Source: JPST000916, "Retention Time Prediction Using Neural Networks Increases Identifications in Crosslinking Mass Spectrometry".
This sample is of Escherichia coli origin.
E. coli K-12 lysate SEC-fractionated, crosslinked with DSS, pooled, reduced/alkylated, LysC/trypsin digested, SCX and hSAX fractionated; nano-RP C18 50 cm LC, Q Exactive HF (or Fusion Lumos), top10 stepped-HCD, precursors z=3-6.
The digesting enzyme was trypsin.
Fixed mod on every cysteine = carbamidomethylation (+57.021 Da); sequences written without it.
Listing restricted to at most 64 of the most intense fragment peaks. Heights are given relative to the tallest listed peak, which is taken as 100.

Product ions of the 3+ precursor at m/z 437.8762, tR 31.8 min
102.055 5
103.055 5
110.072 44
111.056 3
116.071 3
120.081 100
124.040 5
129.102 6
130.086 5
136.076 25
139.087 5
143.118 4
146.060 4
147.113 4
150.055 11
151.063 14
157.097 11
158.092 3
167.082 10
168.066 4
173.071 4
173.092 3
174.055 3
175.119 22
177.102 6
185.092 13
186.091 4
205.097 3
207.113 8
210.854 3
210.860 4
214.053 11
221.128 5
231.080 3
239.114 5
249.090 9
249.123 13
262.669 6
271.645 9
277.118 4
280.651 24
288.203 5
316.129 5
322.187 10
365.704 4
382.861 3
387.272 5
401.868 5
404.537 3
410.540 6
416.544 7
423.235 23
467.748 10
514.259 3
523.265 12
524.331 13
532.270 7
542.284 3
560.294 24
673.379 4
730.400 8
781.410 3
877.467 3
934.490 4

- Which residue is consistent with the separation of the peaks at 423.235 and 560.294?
  Between the peaks lies a gap of 137.059, matching histidine (H), for which the residue mass is 137.059.

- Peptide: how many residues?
  11 amino acid residues.

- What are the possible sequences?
  TM[Oxidation]EGFGIHTFR
Certainty: 99%
Lower-ranked matches: none

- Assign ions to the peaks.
  120.081 imm(F); 110.072 imm(H); 560.294 y4+; 280.651 y4++; 423.235 y3+; 175.119 y1+; 185.092 b2-CH4SO+; 249.123 int. TF; 523.265 y9-H2O++; 322.187 y2+; 467.748 y8++; 271.645 y4-H2O++; 249.090 b2+; 730.400 y6+; 416.544 precursor-CH4SO+++; 532.270 y9++; 177.102 int. GF-CO; 221.128 int. TF-CO; 239.114 int. HT; 102.055 imm(E); 934.490 y8+; 365.704 y6++; 673.379 y5+; 205.097 int. GF; 158.092 y1-NH3+; 231.080 b2-H2O+; 877.467 y7+; 542.284 y4-H2O+

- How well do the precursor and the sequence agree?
  Error -0.8 ppm vs. calculated m/z 437.8765.